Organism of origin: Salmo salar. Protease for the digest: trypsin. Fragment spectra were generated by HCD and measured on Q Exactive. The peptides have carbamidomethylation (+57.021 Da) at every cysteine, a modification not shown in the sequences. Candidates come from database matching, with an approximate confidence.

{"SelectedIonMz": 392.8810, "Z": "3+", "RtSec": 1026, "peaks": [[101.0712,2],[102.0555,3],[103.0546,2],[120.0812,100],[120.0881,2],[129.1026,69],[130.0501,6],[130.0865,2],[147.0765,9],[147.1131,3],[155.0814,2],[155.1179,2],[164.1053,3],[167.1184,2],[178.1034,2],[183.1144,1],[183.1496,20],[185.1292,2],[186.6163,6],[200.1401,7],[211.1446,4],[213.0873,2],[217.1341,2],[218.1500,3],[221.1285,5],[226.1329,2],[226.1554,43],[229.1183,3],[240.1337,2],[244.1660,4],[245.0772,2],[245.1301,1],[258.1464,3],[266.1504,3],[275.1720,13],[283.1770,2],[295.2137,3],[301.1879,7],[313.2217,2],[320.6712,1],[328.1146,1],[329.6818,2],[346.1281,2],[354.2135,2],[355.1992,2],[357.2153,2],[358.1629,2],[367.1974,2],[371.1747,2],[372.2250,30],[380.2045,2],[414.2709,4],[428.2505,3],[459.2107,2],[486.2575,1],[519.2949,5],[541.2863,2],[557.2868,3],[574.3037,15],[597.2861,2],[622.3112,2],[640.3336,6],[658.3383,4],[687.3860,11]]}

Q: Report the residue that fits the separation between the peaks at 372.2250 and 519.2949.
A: Observed difference: 147.0699. Matching residue: phenylalanine (F). Residue mass: 147.0684.

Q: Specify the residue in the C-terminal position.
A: Glutamine (Q).

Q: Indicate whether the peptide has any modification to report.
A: No, none.

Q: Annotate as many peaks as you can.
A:
147.0765 y1
275.1720 y2
372.2250 y3
186.6163 y3^2+
519.2949 y4
200.1401 b2
313.2217 b3
428.2505 b4
557.2868 b5
658.3383 b6
130.0501 y1-17
258.1464 y2-17
354.2135 y3-18
355.1992 y3-17
178.1034 y3-17^2+
183.1144 b2-17
295.2137 b3-18
640.3336 b6-18
320.6712 b6-18^2+
217.1341 int FP-28
226.1554 int PK
229.1183 int ID
245.0772 int DE
245.1301 int FP
357.2153 int KID
358.1629 int IDE
459.2107 int IDET
486.2575 int KIDE
101.0712 imm Q
102.0555 imm E
120.0812 imm F

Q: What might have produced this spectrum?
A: AKIDETFPKQ [high, 99%]

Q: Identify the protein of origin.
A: Apolipoprotein C-I (apoc1, A0A1S3N6L4), residues 78 to 87.

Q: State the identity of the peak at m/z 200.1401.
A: That's b2 at m/z 200.1401, in other words the first 2 residues (AK), charge 1+.